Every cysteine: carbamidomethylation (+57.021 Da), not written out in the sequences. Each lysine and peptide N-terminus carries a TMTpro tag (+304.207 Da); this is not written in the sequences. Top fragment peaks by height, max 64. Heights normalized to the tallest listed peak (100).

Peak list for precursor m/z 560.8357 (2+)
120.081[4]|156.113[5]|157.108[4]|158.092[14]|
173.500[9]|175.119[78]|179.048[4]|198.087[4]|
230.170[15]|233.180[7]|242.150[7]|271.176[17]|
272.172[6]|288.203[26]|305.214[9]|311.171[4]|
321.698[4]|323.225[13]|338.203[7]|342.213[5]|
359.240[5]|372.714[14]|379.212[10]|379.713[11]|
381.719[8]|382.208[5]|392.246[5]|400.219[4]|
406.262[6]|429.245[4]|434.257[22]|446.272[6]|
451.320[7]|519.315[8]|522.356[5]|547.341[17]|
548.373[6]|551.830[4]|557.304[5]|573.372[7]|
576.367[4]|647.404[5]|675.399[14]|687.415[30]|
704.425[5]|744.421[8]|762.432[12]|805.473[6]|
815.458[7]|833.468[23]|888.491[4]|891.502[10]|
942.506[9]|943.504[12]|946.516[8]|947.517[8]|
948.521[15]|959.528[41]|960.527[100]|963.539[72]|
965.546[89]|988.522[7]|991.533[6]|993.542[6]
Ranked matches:
  EIQSALR, probability 99%
Calculated monoisotopic mass: 1119.6573 Da
Precursor mass error: -0.4 ppm
Intensity explained: 37%
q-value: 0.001
Fragment matches: y1 at 175.119; y6 at 687.415; y2 at 288.203; b5 at 833.468; b1 at 434.257; y2-17 at 271.176; b2 at 547.341; b3 at 675.399; y1-17 at 158.092; b4 at 762.432; whole tag at 305.214; b4-18 at 744.421; b5-18 at 815.458; a5 at 805.473; y4 at 446.272; a1 at 406.262; y3 at 359.240; a3 at 647.404; y5-17 at 557.304; y3-17 at 342.213; y1-18 at 157.108; precursor-18^2 at 551.830; y4-17 at 429.245; internal IQSA at 400.219

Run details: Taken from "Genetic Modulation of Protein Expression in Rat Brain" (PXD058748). The sample material stems from Rattus norvegicus. The sample: material: whole brain. The proteins underwent trypsin digestion. Fragmentation by HCD; spectra measured on Orbitrap Fusion.